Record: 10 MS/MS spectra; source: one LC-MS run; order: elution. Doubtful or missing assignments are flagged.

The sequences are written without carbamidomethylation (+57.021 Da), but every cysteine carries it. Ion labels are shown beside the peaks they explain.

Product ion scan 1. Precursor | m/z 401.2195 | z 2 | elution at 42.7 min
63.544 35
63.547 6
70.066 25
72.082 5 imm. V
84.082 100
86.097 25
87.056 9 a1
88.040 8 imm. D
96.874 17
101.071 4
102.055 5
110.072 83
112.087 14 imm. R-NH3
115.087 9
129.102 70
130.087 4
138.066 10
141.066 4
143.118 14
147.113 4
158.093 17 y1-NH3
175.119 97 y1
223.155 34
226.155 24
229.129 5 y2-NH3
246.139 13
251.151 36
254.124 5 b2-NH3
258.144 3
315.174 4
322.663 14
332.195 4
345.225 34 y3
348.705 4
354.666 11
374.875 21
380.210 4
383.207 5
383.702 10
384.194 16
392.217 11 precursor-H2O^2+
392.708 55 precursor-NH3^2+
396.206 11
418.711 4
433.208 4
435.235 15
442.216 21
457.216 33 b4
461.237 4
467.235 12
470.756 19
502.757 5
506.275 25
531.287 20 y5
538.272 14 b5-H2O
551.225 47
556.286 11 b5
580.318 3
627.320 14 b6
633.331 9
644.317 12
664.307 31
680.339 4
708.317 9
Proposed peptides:
1. NRADVAR: 60%

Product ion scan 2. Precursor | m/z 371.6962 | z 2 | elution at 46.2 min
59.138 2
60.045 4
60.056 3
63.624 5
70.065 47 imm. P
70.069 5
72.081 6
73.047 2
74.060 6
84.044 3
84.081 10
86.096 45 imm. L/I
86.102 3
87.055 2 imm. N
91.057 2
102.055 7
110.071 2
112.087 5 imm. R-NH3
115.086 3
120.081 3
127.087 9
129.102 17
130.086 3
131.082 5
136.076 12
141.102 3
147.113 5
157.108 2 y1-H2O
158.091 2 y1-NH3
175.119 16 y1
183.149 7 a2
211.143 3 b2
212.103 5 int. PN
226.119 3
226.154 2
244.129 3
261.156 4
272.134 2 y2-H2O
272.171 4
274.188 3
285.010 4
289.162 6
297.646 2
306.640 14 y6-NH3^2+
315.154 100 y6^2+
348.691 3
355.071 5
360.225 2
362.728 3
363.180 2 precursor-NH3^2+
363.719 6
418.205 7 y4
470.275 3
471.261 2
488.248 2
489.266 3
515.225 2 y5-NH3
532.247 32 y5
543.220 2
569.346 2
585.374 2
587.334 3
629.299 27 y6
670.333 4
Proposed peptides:
1. LPNGADR: 55%

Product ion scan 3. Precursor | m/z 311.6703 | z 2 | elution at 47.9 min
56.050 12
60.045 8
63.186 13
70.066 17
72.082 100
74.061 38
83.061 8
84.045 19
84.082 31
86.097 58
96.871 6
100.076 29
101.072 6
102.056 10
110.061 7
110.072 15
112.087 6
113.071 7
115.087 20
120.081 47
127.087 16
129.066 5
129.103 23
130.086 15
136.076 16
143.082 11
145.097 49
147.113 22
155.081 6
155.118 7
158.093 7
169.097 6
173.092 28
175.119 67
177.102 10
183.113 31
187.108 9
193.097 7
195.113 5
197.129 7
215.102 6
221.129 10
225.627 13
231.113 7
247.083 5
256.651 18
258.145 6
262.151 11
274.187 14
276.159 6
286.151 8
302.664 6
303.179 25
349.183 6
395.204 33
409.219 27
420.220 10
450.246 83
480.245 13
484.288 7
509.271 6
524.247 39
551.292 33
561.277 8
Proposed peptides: unknown

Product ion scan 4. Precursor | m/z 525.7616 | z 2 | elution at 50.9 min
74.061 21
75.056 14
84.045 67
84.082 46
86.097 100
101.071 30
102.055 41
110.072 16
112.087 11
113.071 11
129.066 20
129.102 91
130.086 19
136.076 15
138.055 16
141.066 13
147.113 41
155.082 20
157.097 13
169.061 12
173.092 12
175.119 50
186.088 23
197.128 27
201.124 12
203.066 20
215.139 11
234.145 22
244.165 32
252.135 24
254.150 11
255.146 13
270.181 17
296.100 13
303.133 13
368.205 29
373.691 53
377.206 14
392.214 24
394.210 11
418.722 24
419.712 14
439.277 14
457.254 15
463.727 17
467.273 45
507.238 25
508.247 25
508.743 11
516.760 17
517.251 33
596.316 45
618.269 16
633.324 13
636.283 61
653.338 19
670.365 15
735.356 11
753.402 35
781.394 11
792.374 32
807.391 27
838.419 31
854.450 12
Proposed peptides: not identified

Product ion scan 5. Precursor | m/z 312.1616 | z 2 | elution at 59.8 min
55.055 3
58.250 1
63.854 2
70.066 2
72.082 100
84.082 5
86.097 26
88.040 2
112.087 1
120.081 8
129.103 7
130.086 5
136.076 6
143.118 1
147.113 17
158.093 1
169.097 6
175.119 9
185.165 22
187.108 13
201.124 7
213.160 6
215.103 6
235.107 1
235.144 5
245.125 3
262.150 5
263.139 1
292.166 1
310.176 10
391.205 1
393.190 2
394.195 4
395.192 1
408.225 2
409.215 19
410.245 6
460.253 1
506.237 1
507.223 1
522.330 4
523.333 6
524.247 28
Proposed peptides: unidentified

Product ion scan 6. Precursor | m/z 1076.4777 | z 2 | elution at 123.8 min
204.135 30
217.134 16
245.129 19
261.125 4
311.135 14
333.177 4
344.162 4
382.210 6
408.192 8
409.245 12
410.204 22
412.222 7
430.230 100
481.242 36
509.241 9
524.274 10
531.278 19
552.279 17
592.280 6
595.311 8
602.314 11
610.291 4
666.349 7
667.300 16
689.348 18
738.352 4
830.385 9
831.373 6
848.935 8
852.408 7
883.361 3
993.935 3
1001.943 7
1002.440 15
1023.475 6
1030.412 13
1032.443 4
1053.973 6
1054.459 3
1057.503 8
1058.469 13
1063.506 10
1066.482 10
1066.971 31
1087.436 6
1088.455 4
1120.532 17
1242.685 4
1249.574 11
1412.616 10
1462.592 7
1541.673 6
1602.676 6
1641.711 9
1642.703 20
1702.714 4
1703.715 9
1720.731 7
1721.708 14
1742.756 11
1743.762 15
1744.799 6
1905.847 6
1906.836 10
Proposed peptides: none found

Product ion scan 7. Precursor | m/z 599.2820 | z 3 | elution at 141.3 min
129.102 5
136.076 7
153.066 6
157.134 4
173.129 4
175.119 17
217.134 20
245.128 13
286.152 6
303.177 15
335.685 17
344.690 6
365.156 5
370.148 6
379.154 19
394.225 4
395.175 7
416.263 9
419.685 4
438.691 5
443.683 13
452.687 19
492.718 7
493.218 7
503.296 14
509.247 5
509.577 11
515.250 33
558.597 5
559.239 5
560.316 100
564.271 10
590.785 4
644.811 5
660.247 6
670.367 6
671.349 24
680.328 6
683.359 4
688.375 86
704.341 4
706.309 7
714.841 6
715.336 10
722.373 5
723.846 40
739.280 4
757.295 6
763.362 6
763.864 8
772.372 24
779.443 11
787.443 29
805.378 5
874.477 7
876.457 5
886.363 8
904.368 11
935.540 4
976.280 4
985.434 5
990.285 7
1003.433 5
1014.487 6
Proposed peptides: no peptide assigned

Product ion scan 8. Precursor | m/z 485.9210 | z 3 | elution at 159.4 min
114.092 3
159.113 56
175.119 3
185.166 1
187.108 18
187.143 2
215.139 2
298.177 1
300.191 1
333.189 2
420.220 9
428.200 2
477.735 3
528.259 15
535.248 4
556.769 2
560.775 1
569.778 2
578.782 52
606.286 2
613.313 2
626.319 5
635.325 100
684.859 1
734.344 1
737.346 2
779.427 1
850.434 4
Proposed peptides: unassigned

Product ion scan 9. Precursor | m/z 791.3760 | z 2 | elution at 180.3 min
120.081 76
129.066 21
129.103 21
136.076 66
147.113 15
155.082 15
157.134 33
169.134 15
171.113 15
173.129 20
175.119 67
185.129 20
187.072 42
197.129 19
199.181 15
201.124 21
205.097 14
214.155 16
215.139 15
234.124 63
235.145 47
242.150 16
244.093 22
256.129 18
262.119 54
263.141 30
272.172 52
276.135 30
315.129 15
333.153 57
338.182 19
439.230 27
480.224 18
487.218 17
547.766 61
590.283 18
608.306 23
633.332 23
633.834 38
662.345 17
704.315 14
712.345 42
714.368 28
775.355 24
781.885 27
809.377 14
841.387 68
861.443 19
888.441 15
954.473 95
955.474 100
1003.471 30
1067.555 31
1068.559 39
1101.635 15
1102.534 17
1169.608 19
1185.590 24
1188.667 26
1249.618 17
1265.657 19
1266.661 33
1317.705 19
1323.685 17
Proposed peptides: no peptide assigned
Some peaks fit a peptide that may have been co-isolated: AGEGPTLLECLTYR, 2+, precursor 790.39. Ions: b2 = 129.066; y1 = 175.119; b4 = 315.129; y2 = 338.182; y3 = 439.230; y5 = 712.345; y6 = 841.387; y7 = 954.473; y8 = 1067.555; y10 = 1265.657

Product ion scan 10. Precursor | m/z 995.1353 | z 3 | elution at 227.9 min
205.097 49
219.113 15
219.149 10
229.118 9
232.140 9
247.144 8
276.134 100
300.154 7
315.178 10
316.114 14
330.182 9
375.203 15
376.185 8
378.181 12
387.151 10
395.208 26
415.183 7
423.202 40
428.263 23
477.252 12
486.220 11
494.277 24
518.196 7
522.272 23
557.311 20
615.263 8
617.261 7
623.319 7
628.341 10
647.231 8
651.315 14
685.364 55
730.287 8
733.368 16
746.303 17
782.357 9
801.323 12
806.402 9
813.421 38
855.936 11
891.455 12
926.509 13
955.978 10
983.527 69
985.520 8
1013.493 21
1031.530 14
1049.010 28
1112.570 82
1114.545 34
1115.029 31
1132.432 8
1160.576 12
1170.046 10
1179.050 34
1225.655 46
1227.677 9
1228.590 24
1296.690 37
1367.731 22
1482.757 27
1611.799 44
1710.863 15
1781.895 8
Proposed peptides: no confident match

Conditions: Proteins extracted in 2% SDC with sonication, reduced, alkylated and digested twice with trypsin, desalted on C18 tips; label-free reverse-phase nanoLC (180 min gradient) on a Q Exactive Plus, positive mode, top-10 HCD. Sample details: organism: Synechococcus; treatment: cyanophage infection. Digestion protease: trypsin. The experiment used HCD for fragmentation.